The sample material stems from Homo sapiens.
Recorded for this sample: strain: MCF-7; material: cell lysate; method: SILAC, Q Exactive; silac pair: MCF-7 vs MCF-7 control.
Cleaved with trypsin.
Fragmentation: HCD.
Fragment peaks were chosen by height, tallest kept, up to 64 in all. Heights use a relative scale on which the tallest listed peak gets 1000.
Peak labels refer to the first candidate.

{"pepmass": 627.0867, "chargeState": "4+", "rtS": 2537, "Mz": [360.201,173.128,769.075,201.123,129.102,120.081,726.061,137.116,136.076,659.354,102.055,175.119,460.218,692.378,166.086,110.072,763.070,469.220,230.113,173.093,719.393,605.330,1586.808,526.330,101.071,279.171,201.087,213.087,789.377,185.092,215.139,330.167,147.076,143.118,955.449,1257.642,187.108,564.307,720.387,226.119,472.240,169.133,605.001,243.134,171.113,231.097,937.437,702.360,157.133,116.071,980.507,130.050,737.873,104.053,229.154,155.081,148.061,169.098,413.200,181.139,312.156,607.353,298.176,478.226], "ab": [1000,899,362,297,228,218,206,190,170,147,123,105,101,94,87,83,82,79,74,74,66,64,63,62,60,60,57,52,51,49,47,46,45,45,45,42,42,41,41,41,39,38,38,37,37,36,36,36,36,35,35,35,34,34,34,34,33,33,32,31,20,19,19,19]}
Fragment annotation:
m/z 175.119: y1
m/z 719.393: y5
m/z 360.201: y5^2
m/z 605.001: y14^3
m/z 659.354: y15^3
m/z 692.378: y16^3
m/z 726.061: y17^3
m/z 769.075: y18^3
m/z 605.330: y19^4
m/z 201.123: b2
m/z 330.167: b3
m/z 312.156: b3-H2O
m/z 413.200: b4-H2O
m/z 173.128: a2
m/z 185.092: int. DP-CO
m/z 213.087: int. DP
m/z 215.139: int. LE-CO
m/z 226.119: int. PQ
m/z 231.097: int. ET
m/z 243.134: int. LE
m/z 101.071: Imm-Q
m/z 102.055: Imm-E
m/z 136.076: Imm-Y
Possible peptides:
1. SLETVYLERNPLQKDPQYRR: very likely, 90%
Calculated mass: 2504.3136 Da
Intensity explained: 62%
From protein: Protein phosphatase 1 regulatory subunit 7 (PPP1R7, Q15435)
Species: Homo sapiens
Measured neutral mass: 2504.318 Da
Order not fixed by the main ion series: L7-D15, P16-R19